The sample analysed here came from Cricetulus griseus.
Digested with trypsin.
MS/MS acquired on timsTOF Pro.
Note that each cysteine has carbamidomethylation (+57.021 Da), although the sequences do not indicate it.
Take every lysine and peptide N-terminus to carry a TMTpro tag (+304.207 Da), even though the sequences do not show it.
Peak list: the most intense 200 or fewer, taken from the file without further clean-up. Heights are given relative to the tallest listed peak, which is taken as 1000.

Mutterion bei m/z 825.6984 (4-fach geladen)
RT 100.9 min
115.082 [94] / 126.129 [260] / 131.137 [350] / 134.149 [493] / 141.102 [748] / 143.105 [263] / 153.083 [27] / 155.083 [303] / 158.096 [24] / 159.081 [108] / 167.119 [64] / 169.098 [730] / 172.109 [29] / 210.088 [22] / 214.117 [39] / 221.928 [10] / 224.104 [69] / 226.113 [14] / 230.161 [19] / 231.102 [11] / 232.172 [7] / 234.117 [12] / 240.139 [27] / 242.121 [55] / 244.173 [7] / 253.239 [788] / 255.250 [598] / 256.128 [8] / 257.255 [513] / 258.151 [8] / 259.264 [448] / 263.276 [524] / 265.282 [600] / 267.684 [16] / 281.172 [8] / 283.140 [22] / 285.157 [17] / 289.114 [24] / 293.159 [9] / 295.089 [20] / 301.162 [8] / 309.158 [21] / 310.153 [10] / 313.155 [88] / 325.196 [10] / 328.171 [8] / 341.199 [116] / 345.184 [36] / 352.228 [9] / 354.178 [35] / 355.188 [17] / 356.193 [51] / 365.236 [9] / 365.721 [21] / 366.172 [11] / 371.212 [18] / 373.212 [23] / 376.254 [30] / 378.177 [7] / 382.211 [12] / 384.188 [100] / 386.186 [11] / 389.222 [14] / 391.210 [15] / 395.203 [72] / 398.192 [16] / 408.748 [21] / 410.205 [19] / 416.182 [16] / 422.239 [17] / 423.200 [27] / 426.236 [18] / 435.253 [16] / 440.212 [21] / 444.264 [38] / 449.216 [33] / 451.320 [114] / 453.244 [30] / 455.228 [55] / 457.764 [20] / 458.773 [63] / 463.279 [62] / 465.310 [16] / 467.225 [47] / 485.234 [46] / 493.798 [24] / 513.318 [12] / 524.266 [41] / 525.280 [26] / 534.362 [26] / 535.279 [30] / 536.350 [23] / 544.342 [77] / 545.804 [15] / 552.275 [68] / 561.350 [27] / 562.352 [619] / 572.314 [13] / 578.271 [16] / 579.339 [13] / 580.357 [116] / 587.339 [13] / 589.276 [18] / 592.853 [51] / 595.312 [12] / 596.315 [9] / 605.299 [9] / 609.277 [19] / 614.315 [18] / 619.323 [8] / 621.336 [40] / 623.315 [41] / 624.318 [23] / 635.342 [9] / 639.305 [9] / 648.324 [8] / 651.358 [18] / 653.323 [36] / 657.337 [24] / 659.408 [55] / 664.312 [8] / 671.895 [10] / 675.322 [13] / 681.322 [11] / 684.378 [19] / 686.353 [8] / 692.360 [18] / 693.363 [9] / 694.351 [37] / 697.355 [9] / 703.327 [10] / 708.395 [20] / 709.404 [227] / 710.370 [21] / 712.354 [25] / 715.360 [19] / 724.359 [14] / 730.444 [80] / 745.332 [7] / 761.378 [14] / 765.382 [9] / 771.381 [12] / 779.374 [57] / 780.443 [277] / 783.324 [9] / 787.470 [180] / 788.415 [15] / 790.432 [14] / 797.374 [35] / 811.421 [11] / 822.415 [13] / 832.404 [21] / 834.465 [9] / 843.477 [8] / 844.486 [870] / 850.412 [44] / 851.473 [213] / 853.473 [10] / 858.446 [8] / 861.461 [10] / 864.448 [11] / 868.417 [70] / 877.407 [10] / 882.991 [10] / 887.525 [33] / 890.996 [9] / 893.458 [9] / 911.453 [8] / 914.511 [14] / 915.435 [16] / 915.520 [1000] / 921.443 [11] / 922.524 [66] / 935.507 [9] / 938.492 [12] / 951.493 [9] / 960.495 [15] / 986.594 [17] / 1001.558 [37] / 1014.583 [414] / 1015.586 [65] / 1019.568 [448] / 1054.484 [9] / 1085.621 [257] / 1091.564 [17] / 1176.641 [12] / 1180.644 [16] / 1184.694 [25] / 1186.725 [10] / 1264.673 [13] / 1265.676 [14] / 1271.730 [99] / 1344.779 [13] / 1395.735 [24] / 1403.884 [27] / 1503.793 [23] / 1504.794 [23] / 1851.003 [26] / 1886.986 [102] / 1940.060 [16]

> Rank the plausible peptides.
ASVPAGGAVAVSAAPGSAAPAASSAPAAAEEK
Reliability: near certain

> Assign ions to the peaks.
451.320: y1 | 580.357: y2 | 709.404: y3 | 780.443: y4 | 851.473: y5 | 426.236: y5(2+) | 922.524: y6 | 1019.568: y7 | 545.804: y8(2+) | 1264.673: y10 | 1503.793: y13 | 1886.986: y18 | 376.254: b1 | 463.279: b2 | 562.352: b3 | 659.408: b4 | 730.444: b5 | 787.470: b6 | 844.486: b7 | 915.520: b8 | 1014.583: b9 | 1085.621: b10 | 1184.694: b11 | 1271.730: b12 | 382.211: y4-17(2+) | 834.465: y5-17 | 453.244: y6-17(2+) | 1001.558: y7-18 | 858.446: y16-17(2+) | 544.342: b3-18 | 534.362: a3 | 887.525: a8 | 986.594: a9 | 141.102: internal PA-28 | 155.083: internal PG | 169.098: internal PA | 214.117: internal AAA | 256.128: internal SAP | 283.140: internal PAGG | 285.157: internal GGAV | 354.178: internal PAGGA | 384.188: internal PGSAA | 440.212: internal PAAAE | 485.234: internal PAASSA | 126.129: tag reporter | 131.137: tag reporter | 134.149: tag reporter | 1015.586: b9 iso1 | 1265.676: y10 iso1 | 1504.794: y13 iso1

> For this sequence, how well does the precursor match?
Compared with the calculated m/z (825.6986), the error amounts to -0.3 ppm.

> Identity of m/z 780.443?
m/z 780.443 represents y4, namely the last 4 residues (AEEK), charge 1+.